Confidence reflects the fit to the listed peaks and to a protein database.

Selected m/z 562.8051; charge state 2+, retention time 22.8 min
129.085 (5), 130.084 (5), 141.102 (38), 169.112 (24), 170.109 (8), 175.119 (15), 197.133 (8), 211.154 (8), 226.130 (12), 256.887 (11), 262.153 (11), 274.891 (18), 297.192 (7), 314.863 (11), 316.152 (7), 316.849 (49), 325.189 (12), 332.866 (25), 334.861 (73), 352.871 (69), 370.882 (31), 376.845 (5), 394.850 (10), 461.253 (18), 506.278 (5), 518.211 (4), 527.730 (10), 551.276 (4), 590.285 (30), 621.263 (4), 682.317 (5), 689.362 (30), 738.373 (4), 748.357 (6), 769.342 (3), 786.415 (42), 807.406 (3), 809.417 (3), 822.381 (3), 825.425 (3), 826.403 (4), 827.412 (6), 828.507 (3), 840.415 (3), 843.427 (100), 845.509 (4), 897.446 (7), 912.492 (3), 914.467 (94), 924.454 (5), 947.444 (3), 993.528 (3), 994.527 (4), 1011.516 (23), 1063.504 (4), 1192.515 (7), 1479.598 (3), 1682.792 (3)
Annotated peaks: {"y1": 175.12, "y2": 262.15, "y4": 461.25, "y5": 590.29, "y6": 689.36, "y7": 786.42, "y8": 843.43, "y9": 914.47, "y10": 1011.52, "y8-H2O": 825.43, "y8-NH3": 826.40, "y9-NH3": 897.45, "y10-H2O": 993.53, "internal AGPV": 325.19}
Ranked matches:
- IPAGPVEQASR 99%
Elemental formula: C48H81N15O16; Explained intensity: 43%; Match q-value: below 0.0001; Protein match: Methionine synthase (Cgl1507, Q8NQD1); Location: 334-344; Observed mass: 1123.596 Da; Stretches of unproven order: Q8-A9

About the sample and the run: Organism: Corynebacterium glutamicum ATCC 13032. Conditions of this sample: strain: ATCC 13032; genotype: wild type; material: cells; medium: glucose minimal medium; time: late exponential phase; treatment: regular iron; dose: 36 µM iron. The peptides result from digestion with trypsin. Data acquired on TripleTOF 6600.